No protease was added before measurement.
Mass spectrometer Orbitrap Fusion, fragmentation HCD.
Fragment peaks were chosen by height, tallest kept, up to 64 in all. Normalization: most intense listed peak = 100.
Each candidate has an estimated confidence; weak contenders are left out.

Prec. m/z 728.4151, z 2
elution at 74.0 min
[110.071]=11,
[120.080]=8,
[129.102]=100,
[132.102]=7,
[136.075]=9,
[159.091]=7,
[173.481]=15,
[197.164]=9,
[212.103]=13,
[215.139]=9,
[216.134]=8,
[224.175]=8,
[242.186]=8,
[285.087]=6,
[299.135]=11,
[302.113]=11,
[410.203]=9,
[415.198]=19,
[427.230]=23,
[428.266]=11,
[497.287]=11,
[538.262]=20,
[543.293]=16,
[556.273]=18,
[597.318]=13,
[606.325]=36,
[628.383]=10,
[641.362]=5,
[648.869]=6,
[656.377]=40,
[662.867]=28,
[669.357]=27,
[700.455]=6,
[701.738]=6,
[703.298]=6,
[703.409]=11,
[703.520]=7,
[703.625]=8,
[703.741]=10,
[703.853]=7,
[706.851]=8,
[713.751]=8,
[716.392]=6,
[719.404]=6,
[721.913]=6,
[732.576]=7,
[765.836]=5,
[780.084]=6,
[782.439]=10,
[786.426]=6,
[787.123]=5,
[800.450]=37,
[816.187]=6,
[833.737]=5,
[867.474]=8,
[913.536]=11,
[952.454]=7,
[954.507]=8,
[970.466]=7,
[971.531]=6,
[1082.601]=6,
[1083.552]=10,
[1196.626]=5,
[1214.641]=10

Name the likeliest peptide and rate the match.
1) KLWDIPNSKEIL - confident

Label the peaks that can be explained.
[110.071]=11 [?],
[120.080]=8 [?],
[129.102]=100 [?],
[132.102]=7 [y1],
[136.075]=9 [?],
[159.091]=7 [Imm-W],
[173.481]=15 [?],
[197.164]=9 [?],
[212.103]=13 [?],
[215.139]=9 [?],
[216.134]=8 [?],
[224.175]=8 [b2-18],
[242.186]=8 [b2],
[285.087]=6 [?],
[299.135]=11 [internal PNS],
[302.113]=11 [?],
[410.203]=9 [?],
[415.198]=19 [internal LWD],
[427.230]=23 [internal PNSK],
[428.266]=11 [b3],
[497.287]=11 [?],
[538.262]=20 [?],
[543.293]=16 [b4],
[556.273]=18 [internal PNSKE],
[597.318]=13 [b10-18^2],
[606.325]=36 [b10^2],
[628.383]=10 [a5],
[641.362]=5 [?],
[648.869]=6 [?],
[656.377]=40 [b5],
[662.867]=28 [b11^2],
[669.357]=27 [internal PNSKEI],
[700.455]=6 [?],
[701.738]=6 [?],
[703.298]=6 [?],
[703.409]=11 [?],
[703.520]=7 [?],
[703.625]=8 [?],
[703.741]=10 [?],
[703.853]=7 [?],
[706.851]=8 [?],
[713.751]=8 [?],
[716.392]=6 [?],
[719.404]=6 [p-18^2],
[721.913]=6 [?],
[732.576]=7 [?],
[765.836]=5 [?],
[780.084]=6 [?],
[782.439]=10 [y7-18],
[786.426]=6 [?],
[787.123]=5 [?],
[800.450]=37 [y7],
[816.187]=6 [?],
[833.737]=5 [?],
[867.474]=8 [b7],
[913.536]=11 [y8],
[952.454]=7 [?],
[954.507]=8 [b8],
[970.466]=7 [?],
[971.531]=6 [?],
[1082.601]=6 [b9],
[1083.552]=10 [?],
[1196.626]=5 [y10-18],
[1214.641]=10 [y10]

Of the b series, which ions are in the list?
b2, b3, b4, b5, b7, b8, b9, b10 and b11.

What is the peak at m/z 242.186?
Ion: b2. m/z: 242.186. Corresponds to the first 2 residues (KL), charge 1+.

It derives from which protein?
U3 small nucleolar RNA-associated protein 15 homolog (UTP15, Q8TED0), residues 147 to 158.